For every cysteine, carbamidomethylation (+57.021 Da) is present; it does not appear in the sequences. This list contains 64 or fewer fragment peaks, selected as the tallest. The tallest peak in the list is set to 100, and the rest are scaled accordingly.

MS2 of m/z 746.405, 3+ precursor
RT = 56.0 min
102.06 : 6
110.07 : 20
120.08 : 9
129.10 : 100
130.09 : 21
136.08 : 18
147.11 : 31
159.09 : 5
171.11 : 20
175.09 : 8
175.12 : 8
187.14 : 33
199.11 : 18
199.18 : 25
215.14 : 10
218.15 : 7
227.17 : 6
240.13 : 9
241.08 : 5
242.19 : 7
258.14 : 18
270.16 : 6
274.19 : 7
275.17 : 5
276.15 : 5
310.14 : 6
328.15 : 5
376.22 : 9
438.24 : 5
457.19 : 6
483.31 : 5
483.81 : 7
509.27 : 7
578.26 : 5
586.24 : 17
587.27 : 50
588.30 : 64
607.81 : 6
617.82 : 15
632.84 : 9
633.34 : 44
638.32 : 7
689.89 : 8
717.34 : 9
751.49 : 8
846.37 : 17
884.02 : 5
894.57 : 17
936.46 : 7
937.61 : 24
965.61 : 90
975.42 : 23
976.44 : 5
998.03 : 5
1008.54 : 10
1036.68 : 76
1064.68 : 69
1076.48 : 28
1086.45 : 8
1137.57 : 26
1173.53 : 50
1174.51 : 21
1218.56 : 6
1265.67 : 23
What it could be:
1) TLSLRPLLAVPTEEEPDSAAK: secure, 99%
Molecular formula: C98H165N25O34 | Backbone bonds with an ion: 12 of 20 | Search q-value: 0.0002 | Protein match: Hydroxyproline dehydrogenase (PRODH2, Q9UF12) | Location: 102-122 | Measured neutral mass: 2236.193 Da
Identified fragments: 147.11 [y1], 218.15 [y2], 376.22 [y4], 588.30 [y6], 717.34 [y7], 846.37 [y8], 975.42 [y9], 1076.48 [y10], 1173.53 [y11], 587.27 [y11^2+], 215.14 [b2], 894.57 [b8], 965.61 [b9], 483.31 [b9^2+], 1064.68 [b10], 129.10 [y1-18], 130.09 [y1-17], 578.26 [y11-18^2+], 187.14 [a2], 1036.68 [a10], 171.11 [internal AV], 199.11 [internal PT], 199.18 [internal LL-28], 227.17 [internal LL], 457.19 [internal PTEE], 586.24 [internal PTEEE], 102.06 [imm(E)]

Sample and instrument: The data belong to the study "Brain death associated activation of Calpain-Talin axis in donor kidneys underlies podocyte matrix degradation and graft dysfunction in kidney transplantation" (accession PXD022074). Sample origin: Homo sapiens. Digestion was done with trypsin. For these measurements the instrument was Q Exactive HF.